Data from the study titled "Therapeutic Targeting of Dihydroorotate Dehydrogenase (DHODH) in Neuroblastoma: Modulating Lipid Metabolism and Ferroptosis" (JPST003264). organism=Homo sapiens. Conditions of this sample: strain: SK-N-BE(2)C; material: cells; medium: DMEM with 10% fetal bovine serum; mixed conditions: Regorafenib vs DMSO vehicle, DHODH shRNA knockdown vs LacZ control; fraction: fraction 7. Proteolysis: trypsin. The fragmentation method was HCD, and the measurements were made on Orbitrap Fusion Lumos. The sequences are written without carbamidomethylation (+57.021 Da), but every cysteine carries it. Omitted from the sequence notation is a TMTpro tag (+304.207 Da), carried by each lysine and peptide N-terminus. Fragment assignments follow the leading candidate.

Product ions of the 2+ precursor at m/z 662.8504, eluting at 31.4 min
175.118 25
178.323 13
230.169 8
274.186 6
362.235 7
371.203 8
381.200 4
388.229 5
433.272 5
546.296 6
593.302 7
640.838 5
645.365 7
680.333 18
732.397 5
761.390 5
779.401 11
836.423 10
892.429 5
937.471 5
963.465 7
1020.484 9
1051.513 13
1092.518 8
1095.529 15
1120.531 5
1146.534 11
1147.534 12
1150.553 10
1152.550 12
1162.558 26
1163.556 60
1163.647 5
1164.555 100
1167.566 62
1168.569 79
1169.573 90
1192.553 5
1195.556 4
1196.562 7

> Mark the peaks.
175.118 y1 +R
274.186 y2 +V
388.229 y3 +N
546.296 y5 +GT
645.365 y6 +V
732.397 y7 +S
892.429 y8 +C
963.465 y9 +A
362.235 b1 +G
433.272 b2 +A
593.302 b3 +C
680.333 b4 +S
779.401 b5 +V
836.423 b6 +G
937.471 b7 +T
1051.513 b8 +N
371.203 y3-NH3
761.390 b5-H2O

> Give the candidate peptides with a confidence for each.
1. GACSVGTNVR | near certain

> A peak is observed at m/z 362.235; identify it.
That's b1 at m/z 362.235, in other words the first residue (G), charge 1+.

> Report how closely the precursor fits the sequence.
Theoretical m/z = 662.8518, thus error = -2.1 ppm.

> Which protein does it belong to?
Tubulin-specific chaperone D (TBCD, Q9BTW9), residues 455 to 464.